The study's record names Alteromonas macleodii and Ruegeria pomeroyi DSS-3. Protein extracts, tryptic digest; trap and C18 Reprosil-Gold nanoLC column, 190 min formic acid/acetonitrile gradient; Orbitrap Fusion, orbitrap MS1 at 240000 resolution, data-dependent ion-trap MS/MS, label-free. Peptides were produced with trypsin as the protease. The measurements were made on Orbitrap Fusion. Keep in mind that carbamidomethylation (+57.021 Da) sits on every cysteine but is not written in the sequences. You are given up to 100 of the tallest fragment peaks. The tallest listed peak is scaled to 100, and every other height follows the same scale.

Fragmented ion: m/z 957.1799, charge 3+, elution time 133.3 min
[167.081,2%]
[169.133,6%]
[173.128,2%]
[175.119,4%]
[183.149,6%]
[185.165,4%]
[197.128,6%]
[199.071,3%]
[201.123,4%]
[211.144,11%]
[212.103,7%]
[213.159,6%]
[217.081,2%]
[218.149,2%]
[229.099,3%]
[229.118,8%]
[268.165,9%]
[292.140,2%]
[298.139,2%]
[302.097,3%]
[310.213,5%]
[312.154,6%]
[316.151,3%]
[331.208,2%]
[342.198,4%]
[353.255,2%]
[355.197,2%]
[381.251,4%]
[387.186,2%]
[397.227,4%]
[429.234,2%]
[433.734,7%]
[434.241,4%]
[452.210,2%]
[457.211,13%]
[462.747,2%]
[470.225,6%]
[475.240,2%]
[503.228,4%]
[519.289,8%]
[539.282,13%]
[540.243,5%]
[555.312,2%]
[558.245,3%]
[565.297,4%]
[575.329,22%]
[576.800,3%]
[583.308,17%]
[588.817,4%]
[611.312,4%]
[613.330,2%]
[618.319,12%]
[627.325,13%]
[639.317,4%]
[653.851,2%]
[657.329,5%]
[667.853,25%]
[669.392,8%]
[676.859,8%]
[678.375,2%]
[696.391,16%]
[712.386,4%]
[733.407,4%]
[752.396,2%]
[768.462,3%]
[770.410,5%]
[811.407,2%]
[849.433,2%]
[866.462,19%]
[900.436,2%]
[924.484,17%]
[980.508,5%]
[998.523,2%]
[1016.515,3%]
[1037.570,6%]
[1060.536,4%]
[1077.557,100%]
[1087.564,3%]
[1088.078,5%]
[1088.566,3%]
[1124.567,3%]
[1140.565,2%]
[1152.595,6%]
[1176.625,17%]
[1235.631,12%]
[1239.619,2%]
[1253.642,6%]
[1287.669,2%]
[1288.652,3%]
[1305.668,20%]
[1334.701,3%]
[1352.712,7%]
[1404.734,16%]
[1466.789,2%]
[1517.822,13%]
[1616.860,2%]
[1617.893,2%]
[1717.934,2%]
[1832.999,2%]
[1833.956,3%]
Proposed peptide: IPVASDLPMIDTVIVEVPNPGHPFGVR [low, 55%]; or PIVASDLPMIDTVIVEVPNPGHPFGVR [low, 45%]
Neutral mass: 2868.518 Da
Annotation, assuming the first: 169.133 is internal PV-CO, 173.128 is internal TV-CO, 175.119 is y1, 183.149 is a2, 185.165 is internal VI-CO, 197.128 is internal PV, 199.071 is internal DT-H2O, 201.123 is internal TV, 211.144 is b2, 212.103 is internal PN, 213.159 is internal VI, 217.081 is internal DT, 229.099 is internal PM, 229.118 is internal DL, 268.165 is internal PVA, 292.140 is internal PGH, 298.139 is internal SDL-H2O, 310.213 is b3, 316.151 is internal SDL, 331.208 is y3, 353.255 is a4, 355.197 is internal PVAS, 381.251 is b4, 387.186 is internal ASDL, 429.234 is internal IDTV, 433.734 is y8 2+, 457.211 is internal DLPM, 470.225 is internal PVASD, 539.282 is y10 2+, 555.312 is a6, 565.297 is b6-H2O, 575.329 is y5, 583.308 is b6, 588.817 is y11 2+, 657.329 is internal PMIDTV, 678.375 is b7-H2O, 696.391 is b7, 712.386 is y6, 849.433 is y8-NH3, 866.462 is y8, 924.484 is b9, 980.508 is y9, 1037.570 is b10, 1060.536 is y10-NH3, 1077.557 is y10, 1087.564 is y20 2+, 1152.595 is b11, 1176.625 is y11, 1235.631 is b12-H2O, 1253.642 is b12, 1287.669 is y12-H2O, 1288.652 is y12-NH3, 1305.668 is y12, 1334.701 is b13-H2O, 1352.712 is b13, 1404.734 is y13, 1517.822 is y14, 1717.934 is y16